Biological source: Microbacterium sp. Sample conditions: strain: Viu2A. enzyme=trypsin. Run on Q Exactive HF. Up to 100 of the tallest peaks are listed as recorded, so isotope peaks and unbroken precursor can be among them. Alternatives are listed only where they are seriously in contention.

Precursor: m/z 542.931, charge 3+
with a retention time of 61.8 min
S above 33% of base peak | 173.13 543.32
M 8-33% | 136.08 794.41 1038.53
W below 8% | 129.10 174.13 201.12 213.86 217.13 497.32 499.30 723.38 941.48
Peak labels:
| m/z | ion |
|---|---|
| 723.38 | y6 |
| 794.41 | y7 |
| 941.48 | y8 |
| 1038.53 | y9 |
| 201.12 | b2 |
| 173.13 | a2 |
| 174.13 | a2 13C |
Top candidate: SLESGDPFASGKEFR [0.90]
PTMs: none | Elemental formula: C71H107N19O25 | Matched intensity: 59% | Residues the ladder does not order: S1-L2, E3-D6, S10-R15